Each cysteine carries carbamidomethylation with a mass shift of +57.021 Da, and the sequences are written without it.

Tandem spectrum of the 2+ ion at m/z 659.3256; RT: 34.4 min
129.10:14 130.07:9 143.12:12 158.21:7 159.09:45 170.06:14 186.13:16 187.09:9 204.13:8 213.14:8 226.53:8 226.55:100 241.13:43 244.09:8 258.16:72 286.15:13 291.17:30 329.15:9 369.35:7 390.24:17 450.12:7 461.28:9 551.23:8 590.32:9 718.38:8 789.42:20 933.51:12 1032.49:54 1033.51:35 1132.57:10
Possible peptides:
  WVNEAQEAVSGK 99%
Modified residues: none
Calculated mass: 1316.6361 Da
Mass error: +0.4 ppm
Share of listed intensity explained: 51%
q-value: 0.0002
Residues whose order the peaks leave open: W1-V2, N3-E4, G11-K12
Peak assignments: y1-H2O 129.10 | W immonium 159.09 | y2 204.13 | int. NE 244.09 | a2 258.16 | b2 286.15 | y3 291.17 | int. EAQ 329.15 | y4 390.24 | y5 461.28 | y6 590.32 | y7 718.38 | y8 789.42 | y10 1032.49

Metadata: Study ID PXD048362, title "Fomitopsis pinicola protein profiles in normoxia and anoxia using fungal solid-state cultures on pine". Sample source (organism): Fomitopsis pinicola. Proteins run briefly into SDS-PAGE, excised as a single band, trypsin digested; peptides analysed by LC-MS/MS on an Orbitrap (Q-Exactive HF / Exploris 480). For digestion, trypsin was used. The peptides were measured on Orbitrap Exploris 480.